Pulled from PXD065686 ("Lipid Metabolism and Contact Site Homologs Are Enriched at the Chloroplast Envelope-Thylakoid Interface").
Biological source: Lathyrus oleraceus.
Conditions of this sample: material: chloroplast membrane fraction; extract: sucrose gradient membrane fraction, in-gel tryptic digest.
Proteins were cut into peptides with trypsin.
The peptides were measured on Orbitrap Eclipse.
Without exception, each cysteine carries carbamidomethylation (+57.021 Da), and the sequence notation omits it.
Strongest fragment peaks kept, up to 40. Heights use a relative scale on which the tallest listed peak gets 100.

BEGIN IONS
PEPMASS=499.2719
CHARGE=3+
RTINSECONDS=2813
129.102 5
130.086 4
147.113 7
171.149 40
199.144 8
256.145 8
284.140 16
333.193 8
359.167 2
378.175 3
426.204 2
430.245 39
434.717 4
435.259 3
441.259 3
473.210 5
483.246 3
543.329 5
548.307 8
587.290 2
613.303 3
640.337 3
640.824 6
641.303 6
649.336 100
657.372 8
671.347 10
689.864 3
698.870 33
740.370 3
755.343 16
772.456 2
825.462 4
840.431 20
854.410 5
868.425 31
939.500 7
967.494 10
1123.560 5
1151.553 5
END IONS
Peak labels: y1 = 147.113, y2 = 333.193, y3 = 430.245, y4 = 543.329, y5 = 657.372, y7 = 825.462, y8 = 939.500, y9²⁺ = 548.307, y11²⁺ = 649.336, y12²⁺ = 698.870, b2 = 199.144, b6 = 671.347, y1-H2O = 129.102, y1-NH3 = 130.086, y11-NH3²⁺ = 640.824, y12-H2O²⁺ = 689.864, a2 = 171.149, internal PW-CO = 256.145, internal PW = 284.140, internal SDR = 359.167, internal SDRN = 473.210
Sequences that fit:
1. VVSDRNPANLPWK [secure, 99%]
Explained intensity: 72%